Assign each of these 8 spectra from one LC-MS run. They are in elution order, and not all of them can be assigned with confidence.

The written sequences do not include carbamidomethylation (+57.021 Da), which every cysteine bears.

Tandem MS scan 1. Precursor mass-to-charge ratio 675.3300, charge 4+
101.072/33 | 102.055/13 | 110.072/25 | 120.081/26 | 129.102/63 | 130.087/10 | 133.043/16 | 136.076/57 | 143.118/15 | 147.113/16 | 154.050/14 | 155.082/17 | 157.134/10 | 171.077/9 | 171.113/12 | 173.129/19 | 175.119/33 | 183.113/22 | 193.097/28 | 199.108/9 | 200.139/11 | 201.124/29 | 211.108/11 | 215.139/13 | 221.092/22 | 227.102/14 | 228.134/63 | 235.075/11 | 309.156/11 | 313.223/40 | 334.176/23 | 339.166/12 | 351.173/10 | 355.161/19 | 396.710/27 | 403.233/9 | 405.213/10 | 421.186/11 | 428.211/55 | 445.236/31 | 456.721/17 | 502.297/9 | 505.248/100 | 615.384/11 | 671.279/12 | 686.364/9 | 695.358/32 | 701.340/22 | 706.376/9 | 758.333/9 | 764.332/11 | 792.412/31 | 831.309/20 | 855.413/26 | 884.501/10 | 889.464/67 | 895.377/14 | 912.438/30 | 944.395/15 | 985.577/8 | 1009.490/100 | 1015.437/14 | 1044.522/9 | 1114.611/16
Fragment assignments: 175.119 -> y1 +R; 695.358 -> y6; 792.412 -> y7 +P; 396.710 -> y7^2+; 889.464 -> y8 +P; 445.236 -> y8^2+; 211.108 -> b2-H2O; 339.166 -> b3-H2O; 686.364 -> b6-H2O; 884.501 -> b8-H2O; 1044.522 -> b9-H2O; 102.055 -> a1; 201.124 -> a2; 706.376 -> PLHVVC internal; 101.072 -> Q immonium; 110.072 -> H immonium; 133.043 -> C(cam) immonium; 136.076 -> Y immonium
Peptide: EVQPLHVVCPEQ[Deamidated]YTQPPPAQSHR (unlikely, 30%); EVQPLHVVCPEQYTQ[Deamidated]PPPAQSHR (unlikely, 25%); EVQPLHVVCPEQYTQPPPAQSHR with an M+1 precursor (unlikely, 5%)
Further peaks fit a co-eluting peptide: LGGLPGPGPMSNPR/2 at m/z 675.36, with 171.113 -> b2; 228.134 -> b3; 701.340 -> y6; 855.413 -> y8; 912.438 -> y9; 1009.490 -> y10

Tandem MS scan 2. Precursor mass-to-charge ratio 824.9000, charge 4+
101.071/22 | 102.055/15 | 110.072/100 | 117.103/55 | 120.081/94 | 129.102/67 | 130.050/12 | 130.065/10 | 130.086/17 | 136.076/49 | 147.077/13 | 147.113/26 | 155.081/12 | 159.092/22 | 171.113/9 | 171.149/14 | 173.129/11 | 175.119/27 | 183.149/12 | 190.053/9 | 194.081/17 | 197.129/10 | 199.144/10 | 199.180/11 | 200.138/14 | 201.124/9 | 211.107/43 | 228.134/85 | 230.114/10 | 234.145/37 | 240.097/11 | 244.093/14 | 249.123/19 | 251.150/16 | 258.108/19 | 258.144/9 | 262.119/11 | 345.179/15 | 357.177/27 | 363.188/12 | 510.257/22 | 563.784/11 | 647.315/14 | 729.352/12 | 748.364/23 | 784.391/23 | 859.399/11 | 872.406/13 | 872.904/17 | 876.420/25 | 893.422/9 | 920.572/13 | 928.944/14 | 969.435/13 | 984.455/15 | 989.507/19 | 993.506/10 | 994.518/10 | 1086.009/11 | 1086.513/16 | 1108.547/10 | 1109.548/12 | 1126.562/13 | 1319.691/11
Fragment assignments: 147.113 -> y1 +K; 234.145 -> y2 +S; 363.188 -> y3 +E; 510.257 -> y4 +F; 647.315 -> y5 +H; 748.364 -> y6 +T; 876.420 -> y7 +Q; 989.507 -> y8 +I; 1126.562 -> y9 +H; 563.784 -> y9^2+; 729.352 -> y12^2+ +TTE; 872.406 -> y16^2+; 928.944 -> y17^2+ +L; 1086.009 -> y19^2+ +WQ; 228.134 -> b2 +VQ; 357.177 -> b3 +E; 129.102 -> y1-H2O; 130.086 -> y1-NH3; 345.179 -> y3-H2O; 859.399 -> y7-NH3; 1109.548 -> y9-NH3; 984.455 -> y18-NH3^2+; 211.107 -> b2-NH3; 1108.547 -> b10-NH3; 200.138 -> a2; 171.113 -> GL internal; 230.114 -> QT internal; 240.097 -> QE-H2O internal; 251.150 -> LH internal; 258.108 -> QE internal; 258.144 -> SGL internal; 262.119 -> FN internal; 101.071 -> Q immonium; 102.055 -> E immonium; 110.072 -> H immonium; 120.081 -> F immonium; 159.092 -> W immonium; 872.904 -> y16^2+ isotope; 1086.513 -> y19^2+ isotope
Peptide: VQEFNSGLLHWQLGGGDTTEHIQTHFESK with an M+1 precursor (probable, 85%)

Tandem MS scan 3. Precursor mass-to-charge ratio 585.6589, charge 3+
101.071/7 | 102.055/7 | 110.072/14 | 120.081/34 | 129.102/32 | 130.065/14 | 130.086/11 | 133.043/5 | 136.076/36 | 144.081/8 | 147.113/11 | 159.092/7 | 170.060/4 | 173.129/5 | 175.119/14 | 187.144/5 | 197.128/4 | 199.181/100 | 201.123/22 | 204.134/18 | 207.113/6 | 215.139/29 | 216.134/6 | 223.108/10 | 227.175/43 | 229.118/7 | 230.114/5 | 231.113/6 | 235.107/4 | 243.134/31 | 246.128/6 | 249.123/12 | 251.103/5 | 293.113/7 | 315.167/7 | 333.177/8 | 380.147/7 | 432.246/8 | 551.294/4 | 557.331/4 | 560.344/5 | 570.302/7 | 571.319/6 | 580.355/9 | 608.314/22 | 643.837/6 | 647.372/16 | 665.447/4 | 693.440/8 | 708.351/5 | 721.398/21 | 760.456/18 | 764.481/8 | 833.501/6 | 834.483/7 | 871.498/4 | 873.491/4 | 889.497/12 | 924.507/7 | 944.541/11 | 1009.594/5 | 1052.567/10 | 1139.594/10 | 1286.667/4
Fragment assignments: 147.113 -> y1 +K; 204.134 -> y2 +G; 333.177 -> y3 +E; 432.246 -> y4 +V; 560.344 -> y5 +K; 647.372 -> y6 +S; 760.456 -> y7 +L; 889.497 -> y8 +E; 1052.567 -> y9 +Y; 1139.594 -> y10 +S; 570.302 -> y10^2+; 1286.667 -> y11 +F; 643.837 -> y11^2+; 708.351 -> y12^2+ +E; 227.175 -> b2 +LL; 129.102 -> y1-H2O; 130.086 -> y1-NH3; 315.167 -> y3-H2O; 199.181 -> a2; 173.129 -> LS-CO internal; 201.123 -> LS internal; 207.113 -> FS-CO internal; 215.139 -> IE-CO internal; 216.134 -> SK internal; 223.108 -> SY-CO internal; 229.118 -> VE internal; 235.107 -> FS internal; 243.134 -> IE internal; 251.103 -> SY internal; 293.113 -> YE internal; 380.147 -> SYE internal; 102.055 -> E immonium; 120.081 -> F immonium; 136.076 -> Y immonium
Peptide: LLIEFSYELSKVEGK (confident, 99%)

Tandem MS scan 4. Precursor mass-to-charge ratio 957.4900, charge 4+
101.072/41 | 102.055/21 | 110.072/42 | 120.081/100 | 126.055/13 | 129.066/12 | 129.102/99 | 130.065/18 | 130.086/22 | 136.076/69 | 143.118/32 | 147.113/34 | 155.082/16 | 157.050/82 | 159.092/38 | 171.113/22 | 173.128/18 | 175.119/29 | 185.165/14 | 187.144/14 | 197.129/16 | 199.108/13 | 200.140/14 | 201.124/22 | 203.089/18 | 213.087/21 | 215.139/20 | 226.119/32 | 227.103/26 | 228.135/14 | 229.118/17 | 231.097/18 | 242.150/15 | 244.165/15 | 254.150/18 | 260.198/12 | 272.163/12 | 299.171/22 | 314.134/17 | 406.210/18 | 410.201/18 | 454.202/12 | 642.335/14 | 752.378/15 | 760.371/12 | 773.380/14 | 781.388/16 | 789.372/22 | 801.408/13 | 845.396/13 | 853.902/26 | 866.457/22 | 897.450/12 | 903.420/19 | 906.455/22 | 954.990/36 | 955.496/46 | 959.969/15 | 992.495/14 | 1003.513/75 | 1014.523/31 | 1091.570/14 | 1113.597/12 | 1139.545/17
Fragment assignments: 147.113 -> y1 +K; 406.210 -> y3 +MQ; 642.335 -> y5 +HV; 773.380 -> y6 +M; 1014.523 -> y9 +GAL; 1113.597 -> y10 +V; 906.455 -> y17^2+; 954.990 -> y18^2+ +P; 1003.513 -> y19^2+ +P; 299.171 -> b3 +QGI; 129.102 -> y1-H2O; 130.086 -> y1-NH3; 897.450 -> y17-H2O^2+; 410.201 -> b4-NH3; 1091.570 -> b11-H2O; 101.072 -> a1; 226.119 -> PGA internal; 228.135 -> VGA internal; 242.150 -> GAL internal; 254.150 -> SAL-H2O internal; 272.163 -> SAL internal; 314.134 -> PES internal; 102.055 -> E immonium; 110.072 -> H immonium; 955.496 -> y18^2+ isotope
Peptide: QGIQLN[Deamidated]KTPGAPESSALQPPPQSSEGLVGALMHVMQK (possible, 45%); QGIQ[Deamidated]LNKTPGAPESSALQPPPQSSEGLVGALMHVMQK (unlikely, 15%); QGIQLNKTPGAPESSALQ[Deamidated]PPPQSSEGLVGALMHVMQK (unlikely, 15%); Q[Deamidated]GIQLNKTPGAPESSALQPPPQSSEGLVGALMHVMQK (unlikely, 10%)
The doubt is over which residue is modified.

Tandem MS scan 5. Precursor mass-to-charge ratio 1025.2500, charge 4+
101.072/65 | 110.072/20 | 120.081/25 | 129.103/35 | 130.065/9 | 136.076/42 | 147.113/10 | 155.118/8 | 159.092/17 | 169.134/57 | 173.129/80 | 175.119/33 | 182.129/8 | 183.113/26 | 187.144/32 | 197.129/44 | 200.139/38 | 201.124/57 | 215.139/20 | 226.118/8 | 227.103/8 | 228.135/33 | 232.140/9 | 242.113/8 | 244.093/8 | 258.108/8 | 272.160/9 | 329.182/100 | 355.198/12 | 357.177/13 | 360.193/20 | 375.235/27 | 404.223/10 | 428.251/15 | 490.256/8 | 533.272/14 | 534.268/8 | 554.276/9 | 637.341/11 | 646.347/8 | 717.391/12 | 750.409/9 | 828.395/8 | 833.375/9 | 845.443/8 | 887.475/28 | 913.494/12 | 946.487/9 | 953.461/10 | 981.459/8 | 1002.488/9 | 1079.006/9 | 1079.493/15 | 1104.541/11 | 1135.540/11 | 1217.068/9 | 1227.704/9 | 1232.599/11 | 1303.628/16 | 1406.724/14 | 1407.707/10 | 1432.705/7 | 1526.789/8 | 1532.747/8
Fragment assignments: 175.119 -> y1 +R; 375.235 -> y3 +LS; 490.256 -> y4 +D; 637.341 -> y5 +F; 750.409 -> y6 +L; 887.475 -> y7 +H; 1002.488 -> y8 +D; 1232.599 -> y10 +ET; 1303.628 -> y11 +A; 1532.747 -> y13 +TK; 1079.006 -> y18^2+; 1135.540 -> y19^2+ +L; 1217.068 -> y20^2+ +Y; 201.124 -> b2 +TV; 329.182 -> b3 +Q; 428.251 -> b4 +V; 183.113 -> b2-H2O; 173.129 -> a2; 169.134 -> VP-CO internal; 197.129 -> VP internal; 200.139 -> KA internal; 228.135 -> VQ internal; 258.108 -> EQ internal; 360.193 -> PVY internal; 101.072 -> Q immonium; 110.072 -> H immonium; 120.081 -> F immonium; 136.076 -> Y immonium; 159.092 -> W immonium
Peptide: TVQVPVYSEQEYQLYLHDDAWTKAETDHLFDLSR with an M+1 precursor (probable, 90%)

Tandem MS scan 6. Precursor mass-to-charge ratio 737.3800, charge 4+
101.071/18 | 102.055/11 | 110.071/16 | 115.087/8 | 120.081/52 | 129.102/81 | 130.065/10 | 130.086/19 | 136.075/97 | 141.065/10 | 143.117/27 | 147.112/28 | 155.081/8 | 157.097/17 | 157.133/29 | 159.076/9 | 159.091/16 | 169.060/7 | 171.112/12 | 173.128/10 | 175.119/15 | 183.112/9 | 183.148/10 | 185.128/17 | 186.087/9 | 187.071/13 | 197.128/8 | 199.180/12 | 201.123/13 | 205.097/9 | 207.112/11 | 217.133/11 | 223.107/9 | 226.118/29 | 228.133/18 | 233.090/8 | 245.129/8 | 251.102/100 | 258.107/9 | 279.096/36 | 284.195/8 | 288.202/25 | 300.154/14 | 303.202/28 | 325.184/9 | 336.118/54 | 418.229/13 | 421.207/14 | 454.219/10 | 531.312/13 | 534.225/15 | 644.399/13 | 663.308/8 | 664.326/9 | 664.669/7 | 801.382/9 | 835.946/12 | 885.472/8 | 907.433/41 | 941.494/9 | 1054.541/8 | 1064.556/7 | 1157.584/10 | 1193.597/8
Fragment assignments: 147.112 -> y1 +K; 303.202 -> y3 +GV; 418.229 -> y4 +D; 531.312 -> y5 +L; 644.399 -> y6 +I; 835.946 -> y15^2+; 885.472 -> y16^2+ +V; 1064.556 -> y19^2+ +TEQ; 1157.584 -> y21^2+ +DA; 279.096 -> b2 +N[Deamidated]Y; 336.118 -> b3 +G; 129.102 -> y1-H2O; 130.086 -> y1-NH3; 801.382 -> b8-H2O; 251.102 -> a2; 258.107 -> ADA internal; 284.195 -> GIL internal; 300.154 -> LAD internal; 101.071 -> Q immonium; 102.055 -> E immonium; 110.071 -> H immonium; 136.075 -> Y immonium
Peptide: N[Deamidated]YGILADATEQVGQHKDAYQVILDGVK (probable, 90%)

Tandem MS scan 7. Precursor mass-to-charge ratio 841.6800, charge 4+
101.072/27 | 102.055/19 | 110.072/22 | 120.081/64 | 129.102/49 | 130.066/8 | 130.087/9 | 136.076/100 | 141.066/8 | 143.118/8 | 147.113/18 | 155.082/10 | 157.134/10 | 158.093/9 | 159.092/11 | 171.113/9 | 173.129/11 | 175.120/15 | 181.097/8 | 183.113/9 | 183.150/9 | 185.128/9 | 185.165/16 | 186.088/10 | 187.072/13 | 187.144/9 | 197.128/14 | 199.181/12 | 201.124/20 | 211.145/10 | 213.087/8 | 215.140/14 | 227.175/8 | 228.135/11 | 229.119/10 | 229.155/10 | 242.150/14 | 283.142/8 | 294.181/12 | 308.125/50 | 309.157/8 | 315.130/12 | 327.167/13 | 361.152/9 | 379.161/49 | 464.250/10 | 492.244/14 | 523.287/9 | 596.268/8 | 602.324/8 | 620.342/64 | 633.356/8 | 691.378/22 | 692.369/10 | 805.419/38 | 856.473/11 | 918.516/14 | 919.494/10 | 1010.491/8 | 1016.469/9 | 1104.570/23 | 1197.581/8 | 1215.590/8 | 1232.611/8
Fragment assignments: 147.113 -> y1 +K; 294.181 -> y2 +F; 523.287 -> y4 +TQ; 620.342 -> y5 +P; 691.378 -> y6 +A; 805.419 -> y7 +N; 918.516 -> y8 +L; 1104.570 -> y10 +GE; 308.125 -> b3 +SGY; 379.161 -> b4 +A; 492.244 -> b5 +I; 129.102 -> y1-H2O; 130.087 -> y1-NH3; 602.324 -> y5-H2O; 1215.590 -> y11-NH3; 361.152 -> b4-H2O; 464.250 -> a5; 157.134 -> AI-CO internal; 158.093 -> QG-CO internal; 185.128 -> AI internal; 186.088 -> QG internal; 187.072 -> AD internal; 187.144 -> TI-CO internal; 197.128 -> TI-H2O internal; 201.124 -> LD-CO internal; 215.140 -> TI internal; 228.135 -> VQ internal; 229.119 -> LD internal; 242.150 -> IQ internal; 283.142 -> NAP internal; 309.157 -> PTQ-H2O internal; 315.130 -> QAD internal; 327.167 -> PTQ internal; 101.072 -> Q immonium; 102.055 -> E immonium; 120.081 -> F immonium; 136.076 -> Y immonium
Peptide: SGYAIQADEEQLRVQLDTIQGELNAPTQFK with an M+1 precursor (probable, 90%)

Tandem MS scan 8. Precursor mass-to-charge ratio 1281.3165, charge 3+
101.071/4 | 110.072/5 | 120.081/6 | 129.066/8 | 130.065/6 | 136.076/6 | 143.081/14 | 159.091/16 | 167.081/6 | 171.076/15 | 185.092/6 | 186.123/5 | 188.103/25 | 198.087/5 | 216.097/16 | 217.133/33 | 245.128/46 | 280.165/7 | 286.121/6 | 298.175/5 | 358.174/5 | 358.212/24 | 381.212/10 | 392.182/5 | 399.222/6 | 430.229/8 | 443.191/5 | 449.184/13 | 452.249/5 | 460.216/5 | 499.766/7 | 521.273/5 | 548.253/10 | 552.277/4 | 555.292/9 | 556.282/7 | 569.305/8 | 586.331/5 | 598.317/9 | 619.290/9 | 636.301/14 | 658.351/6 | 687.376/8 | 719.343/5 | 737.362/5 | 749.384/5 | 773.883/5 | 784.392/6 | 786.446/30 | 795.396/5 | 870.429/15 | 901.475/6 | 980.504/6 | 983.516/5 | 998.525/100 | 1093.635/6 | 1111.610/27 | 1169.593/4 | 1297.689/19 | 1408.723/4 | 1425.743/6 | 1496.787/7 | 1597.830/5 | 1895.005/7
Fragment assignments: 430.229 -> y4; 586.331 -> y5 +R; 687.376 -> y6 +T; 786.446 -> y7 +V; 901.475 -> y8 +D; 998.525 -> y9 +P; 499.766 -> y9^2+; 1111.610 -> y10 +L; 1297.689 -> y11 +W; 1425.743 -> y12 +Q; 1496.787 -> y13 +A; 1597.830 -> y14 +T; 1895.005 -> y17 +PSL; 216.097 -> b2 +NT; 460.216 -> b4 +PF; 186.123 -> y2-H2O; 569.305 -> y5-NH3; 1408.723 -> y12-NH3; 198.087 -> b2-H2O; 443.191 -> b4-NH3; 555.292 -> b5-H2O; 719.343 -> b6-NH3; 188.103 -> a2; 167.081 -> PS-H2O internal; 185.092 -> PS internal; 217.133 -> PF-CO internal; 245.128 -> PF internal; 280.165 -> PSL-H2O internal; 298.175 -> PSL internal; 358.212 -> PFL internal; 392.182 -> LYD internal; 399.222 -> PSLT internal; 521.273 -> PFLY internal; 598.317 -> PSLTAQ internal; 636.301 -> PFLYD internal; 749.384 -> PFLYDL internal; 101.071 -> Q immonium; 110.072 -> H immonium; 120.081 -> F immonium; 136.076 -> Y immonium; 159.091 -> W immonium
Peptide: NTPFLYDLVM[Oxidation]THALEWPSLTAQWLPDVTRPEGK (probable, 90%)

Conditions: The material is from Homo sapiens. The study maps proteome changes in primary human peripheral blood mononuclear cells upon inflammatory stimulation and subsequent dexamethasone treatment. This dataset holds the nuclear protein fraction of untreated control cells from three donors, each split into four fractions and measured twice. Conditions of this sample: material: peripheral blood mononuclear cells; treatment: untreated control; extract: nuclear proteins; method: Q Exactive LC-MS/MS. The protease here was trypsin. Fragmentation was carried out by HCD.